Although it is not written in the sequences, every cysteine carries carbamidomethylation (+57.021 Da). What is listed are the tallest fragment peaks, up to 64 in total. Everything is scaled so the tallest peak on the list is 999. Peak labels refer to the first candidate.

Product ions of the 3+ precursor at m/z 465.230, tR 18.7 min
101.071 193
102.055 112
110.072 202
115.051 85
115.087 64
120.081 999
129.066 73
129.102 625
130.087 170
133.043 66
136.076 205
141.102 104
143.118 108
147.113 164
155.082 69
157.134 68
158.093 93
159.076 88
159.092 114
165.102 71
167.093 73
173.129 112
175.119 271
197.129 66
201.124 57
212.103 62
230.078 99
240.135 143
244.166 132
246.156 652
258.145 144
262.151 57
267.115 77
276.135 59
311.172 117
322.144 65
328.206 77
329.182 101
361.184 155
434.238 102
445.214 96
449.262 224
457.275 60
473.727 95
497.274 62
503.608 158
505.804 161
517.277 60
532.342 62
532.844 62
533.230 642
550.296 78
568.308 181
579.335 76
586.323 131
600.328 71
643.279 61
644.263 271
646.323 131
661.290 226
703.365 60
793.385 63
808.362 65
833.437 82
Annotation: 101.07: imm(Q), 102.06: a1+, 120.08: imm(F), 158.09: y1-NH3+, 159.08: AS internal, 175.12: y1+, 240.14: b2-H2O+, 246.16: y2+, 258.15: b2+, 267.12: y5++, 276.14: FQ internal, 311.17: b3-H2O+, 322.14: y6-H2O++, 329.18: b3+, 361.18: y3+, 497.27: b5-H2O+, 533.23: y5+, 568.31: b6-H2O+, 586.32: b6+, 643.28: y6-H2O+, 644.26: y6-NH3+, 661.29: y6+, 808.36: y7+
Call: EKASVAFQGDDAR - confident
Mods: none; Molecular formula: C58H92N18O22; Calculated mass: 1392.6634 Da; Share of listed intensity explained: 52%; Bonds covered: 8 of 12; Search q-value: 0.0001; Protein's organism: Toxoplasma gondii; Residues whose order the peaks leave open: E1-K2, S4-A6, G9-D10

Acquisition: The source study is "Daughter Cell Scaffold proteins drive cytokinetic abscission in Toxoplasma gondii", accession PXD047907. The sample was taken from Toxoplasma gondii GT1. Conditions of this sample: material: tachyzoites. Protein digestion was performed with trypsin. Acquired on Q Exactive.